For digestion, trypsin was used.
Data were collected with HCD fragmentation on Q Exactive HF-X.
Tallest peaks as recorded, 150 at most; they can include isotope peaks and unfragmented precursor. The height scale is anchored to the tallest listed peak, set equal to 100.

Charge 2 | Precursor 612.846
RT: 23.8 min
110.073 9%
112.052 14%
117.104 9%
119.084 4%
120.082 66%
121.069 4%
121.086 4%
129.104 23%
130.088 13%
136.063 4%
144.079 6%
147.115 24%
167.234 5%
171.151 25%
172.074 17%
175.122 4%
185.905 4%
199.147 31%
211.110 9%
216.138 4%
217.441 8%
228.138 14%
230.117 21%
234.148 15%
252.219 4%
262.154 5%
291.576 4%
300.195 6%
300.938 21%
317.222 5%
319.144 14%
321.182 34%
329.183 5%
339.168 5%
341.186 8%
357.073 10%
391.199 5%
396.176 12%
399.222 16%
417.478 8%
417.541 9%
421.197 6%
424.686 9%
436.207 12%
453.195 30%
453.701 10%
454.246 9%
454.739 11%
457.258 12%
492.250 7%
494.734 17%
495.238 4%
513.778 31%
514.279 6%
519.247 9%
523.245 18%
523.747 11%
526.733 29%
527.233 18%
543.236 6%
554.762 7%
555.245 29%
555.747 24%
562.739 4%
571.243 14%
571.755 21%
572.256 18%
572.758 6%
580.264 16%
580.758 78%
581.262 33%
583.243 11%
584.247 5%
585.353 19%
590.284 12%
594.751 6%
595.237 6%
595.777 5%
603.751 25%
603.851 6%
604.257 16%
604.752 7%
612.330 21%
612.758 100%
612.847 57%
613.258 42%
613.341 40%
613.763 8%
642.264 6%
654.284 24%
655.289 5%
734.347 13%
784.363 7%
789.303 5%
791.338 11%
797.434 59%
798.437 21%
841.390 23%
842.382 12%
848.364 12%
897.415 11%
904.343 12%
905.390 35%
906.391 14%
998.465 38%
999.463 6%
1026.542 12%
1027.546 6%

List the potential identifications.
VVTQPDKPQGR
Match confidence: 0.99

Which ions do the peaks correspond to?
175.12 → y1
457.26 → y4
585.35 → y5
797.43 → y7
399.22 → y7^2
1026.54 → y9
513.78 → y9^2
199.15 → b2
300.20 → b3
454.25 → y8-H2O^2
454.74 → y8-NH3^2
171.15 → a2
612.85 → precursor^2
514.28 → y9^2+i
798.44 → y7+i
1027.55 → y9+i